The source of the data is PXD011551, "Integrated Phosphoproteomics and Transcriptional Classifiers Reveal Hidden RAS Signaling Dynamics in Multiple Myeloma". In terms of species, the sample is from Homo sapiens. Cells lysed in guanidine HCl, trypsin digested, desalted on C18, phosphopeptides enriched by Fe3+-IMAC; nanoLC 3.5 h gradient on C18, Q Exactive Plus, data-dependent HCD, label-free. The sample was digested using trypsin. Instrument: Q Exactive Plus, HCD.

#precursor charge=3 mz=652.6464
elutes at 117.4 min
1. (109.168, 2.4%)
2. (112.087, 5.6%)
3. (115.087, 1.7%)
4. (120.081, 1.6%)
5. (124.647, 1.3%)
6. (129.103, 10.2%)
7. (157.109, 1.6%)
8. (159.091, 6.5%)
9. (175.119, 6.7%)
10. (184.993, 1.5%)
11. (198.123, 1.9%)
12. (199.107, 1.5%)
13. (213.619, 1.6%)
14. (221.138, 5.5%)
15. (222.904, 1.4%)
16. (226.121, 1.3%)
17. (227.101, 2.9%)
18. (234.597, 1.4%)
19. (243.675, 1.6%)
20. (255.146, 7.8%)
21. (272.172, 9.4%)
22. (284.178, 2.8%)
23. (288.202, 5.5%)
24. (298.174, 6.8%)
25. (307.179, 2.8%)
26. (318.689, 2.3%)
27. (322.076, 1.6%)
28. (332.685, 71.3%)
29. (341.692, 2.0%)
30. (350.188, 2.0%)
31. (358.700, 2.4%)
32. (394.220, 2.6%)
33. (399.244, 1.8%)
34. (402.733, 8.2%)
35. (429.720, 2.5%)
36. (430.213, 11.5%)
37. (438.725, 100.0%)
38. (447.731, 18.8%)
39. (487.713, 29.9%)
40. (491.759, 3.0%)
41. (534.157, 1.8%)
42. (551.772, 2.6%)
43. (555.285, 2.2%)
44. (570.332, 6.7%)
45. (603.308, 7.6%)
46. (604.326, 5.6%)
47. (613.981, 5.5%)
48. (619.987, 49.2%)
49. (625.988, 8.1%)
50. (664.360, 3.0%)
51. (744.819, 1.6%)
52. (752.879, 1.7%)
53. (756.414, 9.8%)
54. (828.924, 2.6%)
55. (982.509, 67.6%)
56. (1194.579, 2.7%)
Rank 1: RQRPGS[Phospho]PDPEWGLQPR
Match confidence: very strong, 99%
Precursor error: +0.5 ppm
Cleavages seen: 8 of 15
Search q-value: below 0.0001
From protein: Transmembrane protein C16orf54 (C16orf54, Q6UWD8)
Location: 189-204
Protein's organism: Homo sapiens
Precursor neutral mass: 1954.917 Da
Residues whose order the peaks leave open: R1-R3, P4-G5, P7-D8, P9-E10, G12-Q14
Annotated peaks:
1. (109.168, 2.4%) ?
2. (112.087, 5.6%) imm(R-NH3)
3. (115.087, 1.7%) ?
4. (120.081, 1.6%) ?
5. (124.647, 1.3%) ?
6. (129.103, 10.2%) ?
7. (157.109, 1.6%) y1-H2O
8. (159.091, 6.5%) imm(W)
9. (175.119, 6.7%) y1
10. (184.993, 1.5%) ?
11. (198.123, 1.9%) internal-QP-CO
12. (199.107, 1.5%) internal-PE-CO
13. (213.619, 1.6%) ?
14. (221.138, 5.5%) b3++
15. (222.904, 1.4%) ?
16. (226.121, 1.3%) internal-QP
17. (227.101, 2.9%) internal-PE
18. (234.597, 1.4%) ?
19. (243.675, 1.6%) ?
20. (255.146, 7.8%) y2-NH3
21. (272.172, 9.4%) y2
22. (284.178, 2.8%) ?
23. (288.202, 5.5%) ?
24. (298.174, 6.8%) b5++
25. (307.179, 2.8%) ?
26. (318.689, 2.3%) ?
27. (322.076, 1.6%) ?
28. (332.685, 71.3%) b6-H3PO4++
29. (341.692, 2.0%) ?
30. (350.188, 2.0%) ?
31. (358.700, 2.4%) ?
32. (394.220, 2.6%) ?
33. (399.244, 1.8%) ?
34. (402.733, 8.2%) ?
35. (429.720, 2.5%) ?
36. (430.213, 11.5%) ?
37. (438.725, 100.0%) b8-H3PO4++
38. (447.731, 18.8%) ?
39. (487.713, 29.9%) b8++
40. (491.759, 3.0%) y8++
41. (534.157, 1.8%) internal-PGS[Phospho]PD
42. (551.772, 2.6%) b10-H3PO4++
43. (555.285, 2.2%) ?
44. (570.332, 6.7%) y5
45. (603.308, 7.6%) ?
46. (604.326, 5.6%) ?
47. (613.981, 5.5%) ?
48. (619.987, 49.2%) precursor-H3PO4+++
49. (625.988, 8.1%) ?
50. (664.360, 3.0%) b6-H3PO4
51. (744.819, 1.6%) ?
52. (752.879, 1.7%) ?
53. (756.414, 9.8%) y6
54. (828.924, 2.6%) ?
55. (982.509, 67.6%) y8
56. (1194.579, 2.7%) y10